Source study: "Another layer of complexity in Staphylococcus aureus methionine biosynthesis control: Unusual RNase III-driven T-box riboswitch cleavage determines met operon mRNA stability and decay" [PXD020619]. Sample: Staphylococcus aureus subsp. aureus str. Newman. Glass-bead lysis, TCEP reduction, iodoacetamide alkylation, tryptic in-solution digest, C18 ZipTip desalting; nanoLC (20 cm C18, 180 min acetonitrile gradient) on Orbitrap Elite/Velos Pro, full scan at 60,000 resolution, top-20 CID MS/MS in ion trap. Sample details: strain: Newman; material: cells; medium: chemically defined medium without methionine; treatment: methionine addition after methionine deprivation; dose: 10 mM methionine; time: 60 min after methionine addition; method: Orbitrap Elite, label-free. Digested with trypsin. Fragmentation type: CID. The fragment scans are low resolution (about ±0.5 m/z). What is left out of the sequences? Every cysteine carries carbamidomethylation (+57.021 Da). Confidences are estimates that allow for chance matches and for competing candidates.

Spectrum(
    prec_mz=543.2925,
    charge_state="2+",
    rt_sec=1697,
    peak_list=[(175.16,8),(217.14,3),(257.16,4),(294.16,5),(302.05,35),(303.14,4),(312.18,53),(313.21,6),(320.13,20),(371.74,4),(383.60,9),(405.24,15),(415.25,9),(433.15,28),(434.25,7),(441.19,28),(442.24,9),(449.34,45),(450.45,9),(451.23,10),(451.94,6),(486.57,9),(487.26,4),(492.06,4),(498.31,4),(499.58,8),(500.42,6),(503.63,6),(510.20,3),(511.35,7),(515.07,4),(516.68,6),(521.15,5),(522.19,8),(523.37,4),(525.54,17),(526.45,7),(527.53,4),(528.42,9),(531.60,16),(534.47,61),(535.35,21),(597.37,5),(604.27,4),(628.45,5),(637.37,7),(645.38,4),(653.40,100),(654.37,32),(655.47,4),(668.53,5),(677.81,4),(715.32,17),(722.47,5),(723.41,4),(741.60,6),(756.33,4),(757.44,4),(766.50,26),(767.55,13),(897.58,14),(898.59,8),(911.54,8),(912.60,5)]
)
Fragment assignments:
653.40: y5+
534.47: p-H2O++
312.18: y2+
449.34: y7++
302.05: b3-H2O+
654.37: y5+ isotope
441.19: y3+
433.15: b4+
766.50: y6+
320.13: b3+
405.24: a4+
897.58: y7+
767.55: y6+ isotope
442.24: y3+ isotope
415.25: b4-H2O+
898.59: y7+ isotope
175.16: y1+
522.19: y4-H2O+
911.54: b8+
434.25: b4+ isotope
912.60: b8+ isotope
294.16: y2-H2O+
645.38: b6+
756.33: b7-H2O+
Possible peptides:
  STMIIVEHR 0.99
Mods: none
Chemical formula: C46H80N14O14S
Backbone bonds with an ion: 6 of 8
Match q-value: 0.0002
Neutral mass: 1084.570 Da